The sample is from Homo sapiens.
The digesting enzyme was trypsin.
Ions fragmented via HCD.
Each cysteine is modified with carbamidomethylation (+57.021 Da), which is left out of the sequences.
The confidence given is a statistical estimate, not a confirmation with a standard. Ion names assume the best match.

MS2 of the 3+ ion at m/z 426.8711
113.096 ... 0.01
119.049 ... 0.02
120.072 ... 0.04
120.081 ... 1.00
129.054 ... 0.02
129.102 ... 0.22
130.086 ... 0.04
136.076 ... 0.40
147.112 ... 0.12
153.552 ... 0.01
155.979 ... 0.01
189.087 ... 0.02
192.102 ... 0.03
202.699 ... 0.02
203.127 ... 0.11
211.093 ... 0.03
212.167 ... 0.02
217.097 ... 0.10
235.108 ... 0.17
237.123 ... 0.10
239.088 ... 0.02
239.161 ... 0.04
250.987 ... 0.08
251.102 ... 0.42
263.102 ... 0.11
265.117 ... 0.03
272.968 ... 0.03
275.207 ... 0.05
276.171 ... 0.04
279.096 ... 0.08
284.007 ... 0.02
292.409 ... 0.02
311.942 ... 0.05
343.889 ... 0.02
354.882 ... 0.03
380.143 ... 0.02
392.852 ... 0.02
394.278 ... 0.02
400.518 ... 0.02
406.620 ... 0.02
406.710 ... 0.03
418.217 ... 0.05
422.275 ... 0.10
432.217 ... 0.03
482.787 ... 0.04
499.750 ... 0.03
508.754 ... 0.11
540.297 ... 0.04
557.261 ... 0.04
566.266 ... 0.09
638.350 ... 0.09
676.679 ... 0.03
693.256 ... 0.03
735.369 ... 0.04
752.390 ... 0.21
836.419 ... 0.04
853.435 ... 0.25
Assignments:
ion	m/z
y_1 +K	147.112
y_2 +K	275.207
y_3 +F	422.275
y_5 +SE	638.350
y_6 +N	752.390
y_7 +T	853.435
y_8^2 +Y	508.754
y_9^2 +D	566.266
b_2 +FD	263.102
y_1-H2O	129.102
y_1-NH3	130.086
y_3-NH3^2	203.127
y_6-NH3	735.369
y_7-NH3	836.419
y_7-H2O^2	418.217
y_8-H2O^2	499.750
y_9-H2O^2	557.261
a_2	235.108
internal YT-CO	237.123
internal DY-CO	251.102
internal YT	265.117
internal FK	276.171
internal DY	279.096
internal DYT	380.143
imm F	120.081
imm Y	136.076
Possible identities:
1. FDYTNSEFKK, confident
Formula: C59H83N13O19; Monoisotopic mass: 1277.5928 Da; Mass error: -1.1 ppm; Share of listed intensity explained: 81%; Bond coverage: 8 of 9; From protein: Cytochrome P450 2U1 (CYP2U1, Q7Z449); Organism: Homo sapiens; Neutral mass: 1277.591 Da